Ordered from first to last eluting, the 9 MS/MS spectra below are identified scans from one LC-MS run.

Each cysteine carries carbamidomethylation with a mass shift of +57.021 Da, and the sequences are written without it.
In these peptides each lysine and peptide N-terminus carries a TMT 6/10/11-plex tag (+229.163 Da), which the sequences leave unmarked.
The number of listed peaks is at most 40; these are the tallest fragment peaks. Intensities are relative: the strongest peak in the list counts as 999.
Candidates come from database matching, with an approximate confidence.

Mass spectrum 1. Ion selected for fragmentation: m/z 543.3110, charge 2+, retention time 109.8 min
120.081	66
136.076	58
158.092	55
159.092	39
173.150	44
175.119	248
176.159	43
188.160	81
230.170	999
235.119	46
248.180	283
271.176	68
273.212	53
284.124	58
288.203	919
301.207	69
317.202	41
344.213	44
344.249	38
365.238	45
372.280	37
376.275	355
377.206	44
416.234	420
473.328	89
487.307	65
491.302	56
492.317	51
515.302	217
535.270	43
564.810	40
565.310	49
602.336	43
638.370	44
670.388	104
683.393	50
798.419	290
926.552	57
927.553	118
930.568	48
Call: ADVPADIR, probability 90%
Molecular formula: C44[13C]4H81N12[15N]O15
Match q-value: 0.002
Annotated peaks:
120.081	66	n/a
136.076	58	n/a
158.092	55	y1-NH3
159.092	39	n/a
173.150	44	n/a
175.119	248	y1
176.159	43	n/a
188.160	81	n/a
230.170	999	intact tag
235.119	46	n/a
248.180	283	n/a
271.176	68	y2-NH3
273.212	53	a1
284.124	58	internal-PAD
288.203	919	y2
301.207	69	b1
317.202	41	n/a
344.213	44	n/a
344.249	38	n/a
365.238	45	n/a
372.280	37	n/a
376.275	355	n/a
377.206	44	n/a
416.234	420	b2
473.328	89	n/a
487.307	65	a3
491.302	56	n/a
492.317	51	n/a
515.302	217	b3
535.270	43	n/a
564.810	40	n/a
565.310	49	n/a
602.336	43	n/a
638.370	44	n/a
670.388	104	y6
683.393	50	b5
798.419	290	b6
926.552	57	n/a
927.553	118	n/a
930.568	48	n/a

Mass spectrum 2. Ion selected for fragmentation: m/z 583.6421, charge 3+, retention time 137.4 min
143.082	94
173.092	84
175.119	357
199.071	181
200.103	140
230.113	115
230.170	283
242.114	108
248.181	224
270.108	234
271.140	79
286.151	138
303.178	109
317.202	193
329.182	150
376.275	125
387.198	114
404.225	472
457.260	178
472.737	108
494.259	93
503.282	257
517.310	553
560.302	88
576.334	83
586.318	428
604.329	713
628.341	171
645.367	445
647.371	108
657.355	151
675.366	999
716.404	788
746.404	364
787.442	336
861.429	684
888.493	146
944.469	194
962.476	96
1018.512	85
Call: SWTAADTAAQITQR, probability 99%
Molecular formula: C72[13C]4H122N21[15N]O25
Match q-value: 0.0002
Annotated peaks:
143.082	94	internal-AA
173.092	84	internal-TA
175.119	357	y1
199.071	181	n/a
200.103	140	internal-AQ
230.113	115	internal-TQ
230.170	283	intact tag
242.114	108	n/a
248.181	224	n/a
270.108	234	n/a
271.140	79	internal-AAQ
286.151	138	y2-NH3
303.178	109	y2
317.202	193	b1
329.182	150	n/a
376.275	125	n/a
387.198	114	y3-NH3
404.225	472	y3
457.260	178	n/a
472.737	108	n/a
494.259	93	n/a
503.282	257	b2
517.310	553	y4
560.302	88	n/a
576.334	83	a3
586.318	428	b3-H2O
604.329	713	b3
628.341	171	y5-NH3
645.367	445	y5
647.371	108	a4
657.355	151	b4-H2O
675.366	999	b4
716.404	788	y6
746.404	364	b5
787.442	336	y7
861.429	684	b6
888.493	146	y8
944.469	194	b7-H2O
962.476	96	b7
1018.512	85	n/a

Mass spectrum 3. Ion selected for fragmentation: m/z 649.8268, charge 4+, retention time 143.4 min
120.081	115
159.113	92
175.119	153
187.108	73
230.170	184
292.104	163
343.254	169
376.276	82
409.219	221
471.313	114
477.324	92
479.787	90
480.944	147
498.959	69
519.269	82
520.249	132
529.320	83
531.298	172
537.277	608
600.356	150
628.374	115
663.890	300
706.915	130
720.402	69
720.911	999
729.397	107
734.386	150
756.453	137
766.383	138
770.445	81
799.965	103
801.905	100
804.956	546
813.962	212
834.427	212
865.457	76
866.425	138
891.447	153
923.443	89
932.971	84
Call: LQEEM[Oxidation]LQREEAENTLQSFR, probability 99%
Molecular formula: C106[13C]4H179N30[15N]O39S
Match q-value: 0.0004
Annotated peaks:
120.081	115	immonium F
159.113	92	n/a
175.119	153	y1
187.108	73	n/a
230.170	184	intact tag
292.104	163	n/a
343.254	169	b1
376.276	82	n/a
409.219	221	y3
471.313	114	b2
477.324	92	n/a
479.787	90	n/a
480.944	147	n/a
498.959	69	n/a
519.269	82	y4-H2O
520.249	132	y4-NH3
529.320	83	n/a
531.298	172	n/a
537.277	608	y4
600.356	150	b3
628.374	115	n/a
663.890	300	n/a
706.915	130	n/a
720.402	69	n/a
720.911	999	n/a
729.397	107	b4
734.386	150	y6-NH3
756.453	137	n/a
766.383	138	b10(2+)
770.445	81	n/a
799.965	103	n/a
801.905	100	b11(2+)
804.956	546	n/a
813.962	212	n/a
834.427	212	n/a
865.457	76	y7
866.425	138	b12(2+)
891.447	153	n/a
923.443	89	b13(2+)
932.971	84	n/a

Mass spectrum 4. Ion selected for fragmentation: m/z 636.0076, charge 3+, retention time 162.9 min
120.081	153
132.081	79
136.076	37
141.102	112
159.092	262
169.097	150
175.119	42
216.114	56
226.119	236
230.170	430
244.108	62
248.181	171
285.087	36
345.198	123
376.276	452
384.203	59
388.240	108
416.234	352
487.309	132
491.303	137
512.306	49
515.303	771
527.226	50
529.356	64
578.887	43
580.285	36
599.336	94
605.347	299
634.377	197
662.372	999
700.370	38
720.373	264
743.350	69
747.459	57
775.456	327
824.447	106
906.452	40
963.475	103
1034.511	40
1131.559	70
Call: DAVFIPAGWDNDK, probability 99%
Molecular formula: C82[13C]8H134N18[15N]2O25
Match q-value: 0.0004
Annotated peaks:
120.081	153	immonium F
132.081	79	n/a
136.076	37	n/a
141.102	112	internal-PA-CO
159.092	262	immonium W
169.097	150	internal-PA
175.119	42	n/a
216.114	56	internal-GW-CO
226.119	236	internal-PAG
230.170	430	intact tag
244.108	62	internal-GW
248.181	171	n/a
285.087	36	n/a
345.198	123	b1
376.276	452	y1
384.203	59	n/a
388.240	108	a2
416.234	352	b2
487.309	132	a3
491.303	137	y2
512.306	49	n/a
515.303	771	b3
527.226	50	internal-PAGWD
529.356	64	n/a
578.887	43	n/a
580.285	36	n/a
599.336	94	n/a
605.347	299	y3
634.377	197	a4
662.372	999	b4
700.370	38	n/a
720.373	264	y4
743.350	69	n/a
747.459	57	a5
775.456	327	b5
824.447	106	n/a
906.452	40	y5
963.475	103	y6
1034.511	40	y7
1131.559	70	y8

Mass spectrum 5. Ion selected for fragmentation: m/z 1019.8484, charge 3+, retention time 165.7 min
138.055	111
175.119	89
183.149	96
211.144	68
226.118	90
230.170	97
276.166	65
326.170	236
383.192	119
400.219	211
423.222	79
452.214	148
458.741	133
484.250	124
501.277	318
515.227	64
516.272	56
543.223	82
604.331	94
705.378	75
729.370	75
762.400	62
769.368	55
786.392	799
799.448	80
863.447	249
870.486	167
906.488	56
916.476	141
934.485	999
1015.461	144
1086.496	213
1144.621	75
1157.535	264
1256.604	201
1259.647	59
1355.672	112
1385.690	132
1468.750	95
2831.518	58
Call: NM[Oxidation]ITGTAPLDGCILVVAANDGPMPQTR, probability 99%
Molecular formula: C126[13C]4H218N35[15N]O42S3
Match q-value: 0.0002
Annotated peaks:
138.055	111	n/a
175.119	89	y1
183.149	96	internal-PL-CO
211.144	68	internal-PL
226.118	90	internal-PQ
230.170	97	intact tag
276.166	65	y2
326.170	236	internal-PLD
383.192	119	internal-PLDG
400.219	211	n/a
423.222	79	n/a
452.214	148	n/a
458.741	133	n/a
484.250	124	y4-NH3
501.277	318	y4
515.227	64	n/a
516.272	56	n/a
543.223	82	internal-PLDGC
604.331	94	b3
705.378	75	b4
729.370	75	y6
762.400	62	b5
769.368	55	y7-NH3
786.392	799	y7
799.448	80	b6-CH4SO
863.447	249	b6
870.486	167	b7-CH4SO
906.488	56	a7
916.476	141	b7-H2O
934.485	999	b7
1015.461	144	y9
1086.496	213	y10
1144.621	75	b9
1157.535	264	y11
1256.604	201	y12
1259.647	59	b10
1355.672	112	y13
1385.690	132	n/a
1468.750	95	y14
2831.518	58	n/a

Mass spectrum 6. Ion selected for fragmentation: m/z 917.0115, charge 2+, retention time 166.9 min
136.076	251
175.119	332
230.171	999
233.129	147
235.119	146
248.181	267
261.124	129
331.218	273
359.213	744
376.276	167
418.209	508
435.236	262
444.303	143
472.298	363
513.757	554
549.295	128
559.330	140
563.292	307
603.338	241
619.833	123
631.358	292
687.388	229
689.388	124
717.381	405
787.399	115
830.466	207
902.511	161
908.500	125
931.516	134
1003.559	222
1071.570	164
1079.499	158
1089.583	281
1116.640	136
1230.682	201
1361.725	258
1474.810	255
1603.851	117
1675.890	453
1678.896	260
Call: ELMNLTGTIPVPYR, probability 99%
Molecular formula: C80[13C]4H138N19[15N]O23S
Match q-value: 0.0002
Annotated peaks:
136.076	251	immonium Y
175.119	332	y1
230.171	999	intact tag
233.129	147	internal-PY-CO
235.119	146	n/a
248.181	267	n/a
261.124	129	internal-PY
331.218	273	a1
359.213	744	b1
376.276	167	n/a
418.209	508	y3-NH3
435.236	262	y3
444.303	143	a2
472.298	363	b2
513.757	554	n/a
549.295	128	n/a
559.330	140	n/a
563.292	307	n/a
603.338	241	b3
619.833	123	n/a
631.358	292	y5
687.388	229	n/a
689.388	124	a4
717.381	405	b4
787.399	115	n/a
830.466	207	b5
902.511	161	y8
908.500	125	precursor-NH3(2+)
931.516	134	b6
1003.559	222	y9
1071.570	164	b8-H2O
1079.499	158	n/a
1089.583	281	b8
1116.640	136	y10
1230.682	201	y11
1361.725	258	y12
1474.810	255	y13
1603.851	117	n/a
1675.890	453	n/a
1678.896	260	n/a

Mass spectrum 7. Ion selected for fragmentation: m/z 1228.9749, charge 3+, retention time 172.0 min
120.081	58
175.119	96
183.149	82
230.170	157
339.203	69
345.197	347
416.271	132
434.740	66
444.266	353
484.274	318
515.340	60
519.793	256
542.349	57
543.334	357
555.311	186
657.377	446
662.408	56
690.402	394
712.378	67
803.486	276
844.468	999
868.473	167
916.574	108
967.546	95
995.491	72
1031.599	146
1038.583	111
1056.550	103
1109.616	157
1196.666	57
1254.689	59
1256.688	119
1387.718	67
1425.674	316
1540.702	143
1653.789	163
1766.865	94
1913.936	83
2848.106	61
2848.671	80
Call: ALQDPNVAAFMVEPIQGEAGVVVPDPGYLM[Oxidation]GVR, probability 85% / ALQDPNVAAFM[Oxidation]VEPIQGEAGVVVPDPGYLMGVR, probability 5%
Molecular formula: C162[13C]4H263N40[15N]O49S2
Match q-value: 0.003
Annotated peaks under the best match:
120.081	58	immonium F
175.119	96	y1
183.149	82	n/a
230.170	157	intact tag
339.203	69	n/a
345.197	347	n/a
416.271	132	n/a
434.740	66	n/a
444.266	353	n/a
484.274	318	n/a
515.340	60	n/a
519.793	256	n/a
542.349	57	b3
543.334	357	n/a
555.311	186	n/a
657.377	446	b4
662.408	56	n/a
690.402	394	n/a
712.378	67	n/a
803.486	276	n/a
844.468	999	y8-CH4SO
868.473	167	b6
916.574	108	n/a
967.546	95	b7
995.491	72	n/a
1031.599	146	n/a
1038.583	111	b8
1056.550	103	y10-CH4SO
1109.616	157	b9
1196.666	57	n/a
1254.689	59	y12-CH4SO
1256.688	119	b10
1387.718	67	b11
1425.674	316	n/a
1540.702	143	n/a
1653.789	163	n/a
1766.865	94	n/a
1913.936	83	n/a
2848.106	61	n/a
2848.671	80	n/a
Likely co-fragmented peptide: DVVFLIDGSQSAGPEFQYVR, 2+, precursor 1228.64. Ions: b2 444.266 | b3 543.334 | b4 690.402 | y5 712.378 | b5 803.486 | b6 916.574 | y8 995.491 | b7 1031.599 | y13 1425.674 | y14 1540.702 | y15 1653.789 | y16 1766.865 | y17 1913.936

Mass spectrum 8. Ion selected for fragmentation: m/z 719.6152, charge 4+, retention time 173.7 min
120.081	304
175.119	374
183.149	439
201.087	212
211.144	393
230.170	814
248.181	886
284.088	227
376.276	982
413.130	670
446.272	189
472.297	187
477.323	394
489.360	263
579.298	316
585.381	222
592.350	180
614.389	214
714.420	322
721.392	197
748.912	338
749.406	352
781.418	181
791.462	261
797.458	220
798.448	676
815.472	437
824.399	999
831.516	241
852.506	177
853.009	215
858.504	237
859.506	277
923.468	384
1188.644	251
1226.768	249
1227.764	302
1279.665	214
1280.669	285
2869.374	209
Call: TYNTDVPLVLMNSFNTDEDTK, probability 90%
Molecular formula: C120[13C]8H201N27[15N]2O43S
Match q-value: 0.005
Annotated peaks:
120.081	304	immonium F
175.119	374	n/a
183.149	439	n/a
201.087	212	n/a
211.144	393	n/a
230.170	814	intact tag
248.181	886	n/a
284.088	227	n/a
376.276	982	y1
413.130	670	n/a
446.272	189	n/a
472.297	187	n/a
477.323	394	y2
489.360	263	n/a
579.298	316	n/a
585.381	222	n/a
592.350	180	y3
614.389	214	n/a
714.420	322	n/a
721.392	197	y4
748.912	338	n/a
749.406	352	n/a
781.418	181	n/a
791.462	261	n/a
797.458	220	n/a
798.448	676	n/a
815.472	437	n/a
824.399	999	b5
831.516	241	n/a
852.506	177	n/a
853.009	215	n/a
858.504	237	n/a
859.506	277	n/a
923.468	384	b6
1188.644	251	n/a
1226.768	249	n/a
1227.764	302	n/a
1279.665	214	n/a
1280.669	285	n/a
2869.374	209	n/a
Likely co-fragmented peptide: SFDAVLEALSR, 2+, precursor 718.90. Ions: y1 175.119 | y4 446.272 | b3 579.298 | b5 749.406 | y8 858.504

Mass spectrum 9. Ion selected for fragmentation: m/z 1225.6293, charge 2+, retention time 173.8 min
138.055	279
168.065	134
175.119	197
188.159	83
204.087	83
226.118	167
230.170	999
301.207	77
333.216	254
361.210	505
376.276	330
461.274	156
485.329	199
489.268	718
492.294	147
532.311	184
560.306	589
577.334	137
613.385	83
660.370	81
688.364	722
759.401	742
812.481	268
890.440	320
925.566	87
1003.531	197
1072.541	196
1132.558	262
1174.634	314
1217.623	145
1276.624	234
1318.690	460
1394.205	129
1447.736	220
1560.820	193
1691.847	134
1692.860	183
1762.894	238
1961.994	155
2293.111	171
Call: MQAQAMLEGSPQLNMVGLFR, probability 99%
Molecular formula: C103[13C]4H177N28[15N]O30S3
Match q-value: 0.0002
Annotated peaks:
138.055	279	n/a
168.065	134	n/a
175.119	197	y1
188.159	83	n/a
204.087	83	n/a
226.118	167	internal-PQ
230.170	999	intact tag
301.207	77	n/a
333.216	254	a1
361.210	505	b1
376.276	330	n/a
461.274	156	a2
485.329	199	n/a
489.268	718	b2
492.294	147	y4
532.311	184	a3
560.306	589	b3
577.334	137	n/a
613.385	83	n/a
660.370	81	a4
688.364	722	b4
759.401	742	b5
812.481	268	n/a
890.440	320	b6
925.566	87	n/a
1003.531	197	b7
1072.541	196	n/a
1132.558	262	b8
1174.634	314	y10
1217.623	145	n/a
1276.624	234	b10
1318.690	460	y12
1394.205	129	n/a
1447.736	220	y13
1560.820	193	y14
1691.847	134	y15
1692.860	183	y15 M+1
1762.894	238	y16
1961.994	155	y18
2293.111	171	n/a

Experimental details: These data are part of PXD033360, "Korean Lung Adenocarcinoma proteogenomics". Sample origin: Homo sapiens. The protein sample was treated with trypsin for digestion. Instrument: Q Exactive, HCD.